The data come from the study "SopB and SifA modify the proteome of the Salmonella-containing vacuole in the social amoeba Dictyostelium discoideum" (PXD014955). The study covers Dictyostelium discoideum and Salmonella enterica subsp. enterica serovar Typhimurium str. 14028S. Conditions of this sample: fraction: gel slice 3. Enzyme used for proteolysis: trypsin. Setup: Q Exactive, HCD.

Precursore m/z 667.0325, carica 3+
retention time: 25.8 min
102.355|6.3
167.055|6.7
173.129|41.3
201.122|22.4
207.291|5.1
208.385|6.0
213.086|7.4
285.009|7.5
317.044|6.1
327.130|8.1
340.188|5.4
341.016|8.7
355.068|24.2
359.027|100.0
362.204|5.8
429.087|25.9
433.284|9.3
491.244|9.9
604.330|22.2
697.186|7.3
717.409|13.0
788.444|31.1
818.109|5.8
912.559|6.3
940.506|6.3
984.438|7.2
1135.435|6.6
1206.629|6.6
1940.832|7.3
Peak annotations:
362.204 y3
491.244 y4
604.330 y5
717.409 y6
788.444 y7
201.122 b2
173.129 a2
327.130 internal PDN
Likeliest peptide: SITPDNIQDLLALLEQSK selected as M+1
Estimated confidence: highly likely
Monoisotopic mass: 1997.0681 Da
Share of listed intensity explained: 36%
Bonds covered: 6 of 17
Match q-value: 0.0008
Measured neutral mass: 1998.076 Da (M+1 peak)
Stretches of unproven order: S1-I2, T3-L11, Q16-K18